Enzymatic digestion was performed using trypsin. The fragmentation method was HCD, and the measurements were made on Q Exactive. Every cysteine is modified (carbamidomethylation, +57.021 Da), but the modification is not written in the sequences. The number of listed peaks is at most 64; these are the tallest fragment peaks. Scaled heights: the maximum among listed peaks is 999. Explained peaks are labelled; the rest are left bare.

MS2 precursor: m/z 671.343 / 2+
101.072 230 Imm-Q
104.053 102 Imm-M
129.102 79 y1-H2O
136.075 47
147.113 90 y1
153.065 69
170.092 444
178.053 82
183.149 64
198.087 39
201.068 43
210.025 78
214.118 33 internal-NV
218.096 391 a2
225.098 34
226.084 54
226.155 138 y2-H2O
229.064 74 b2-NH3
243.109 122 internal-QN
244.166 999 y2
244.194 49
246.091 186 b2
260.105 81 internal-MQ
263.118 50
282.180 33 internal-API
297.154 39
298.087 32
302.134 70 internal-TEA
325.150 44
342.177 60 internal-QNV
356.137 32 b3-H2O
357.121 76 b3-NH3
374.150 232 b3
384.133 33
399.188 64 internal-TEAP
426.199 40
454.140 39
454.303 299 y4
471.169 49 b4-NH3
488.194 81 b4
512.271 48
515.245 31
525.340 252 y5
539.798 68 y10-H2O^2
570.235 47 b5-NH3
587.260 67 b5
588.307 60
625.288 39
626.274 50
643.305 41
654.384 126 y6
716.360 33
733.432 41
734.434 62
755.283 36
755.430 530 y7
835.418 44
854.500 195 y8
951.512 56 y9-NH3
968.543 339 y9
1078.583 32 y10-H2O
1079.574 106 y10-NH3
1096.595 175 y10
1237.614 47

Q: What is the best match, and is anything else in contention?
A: NMQNVTEAPIPK
Est. probability: 0.99
Not ruled out: n/a